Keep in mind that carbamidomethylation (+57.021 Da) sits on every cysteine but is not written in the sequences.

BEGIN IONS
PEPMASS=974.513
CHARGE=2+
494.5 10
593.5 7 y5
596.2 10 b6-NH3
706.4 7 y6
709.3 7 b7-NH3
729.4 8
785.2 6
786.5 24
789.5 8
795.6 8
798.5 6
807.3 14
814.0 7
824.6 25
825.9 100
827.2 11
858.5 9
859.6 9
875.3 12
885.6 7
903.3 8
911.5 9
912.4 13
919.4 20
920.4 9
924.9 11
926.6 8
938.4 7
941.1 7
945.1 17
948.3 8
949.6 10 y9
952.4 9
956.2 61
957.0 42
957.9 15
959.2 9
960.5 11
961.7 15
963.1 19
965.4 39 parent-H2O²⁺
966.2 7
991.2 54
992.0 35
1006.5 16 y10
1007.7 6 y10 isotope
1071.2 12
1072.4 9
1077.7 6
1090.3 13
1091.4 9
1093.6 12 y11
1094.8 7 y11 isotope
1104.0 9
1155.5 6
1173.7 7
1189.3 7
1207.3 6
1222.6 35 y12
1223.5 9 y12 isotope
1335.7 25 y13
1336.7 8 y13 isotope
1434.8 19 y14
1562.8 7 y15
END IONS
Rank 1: QSGIQVIESGGADLVVYGR
Estimated probability: 99%
Other contenders: none in contention
Formula: C84H138N24O29
Monoisotopic mass: 1947.0062 Da
Matched intensity: 23%
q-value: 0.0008
Precursor neutral mass: 1947.011 Da
Order not shown by the fragments: Q1-I4, G11-D13, V15-R19

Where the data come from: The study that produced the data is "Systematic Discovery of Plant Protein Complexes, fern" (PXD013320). The sample analysed here came from Ceratopteris richardii. Sample conditions: run type: fraction series; material: frond extract; extract: native extract, size exclusion chromatography. Proteins were proteolysed with trypsin. Analysis was carried out on Orbitrap Fusion. Expect fragment mass errors of up to 0.5 m/z.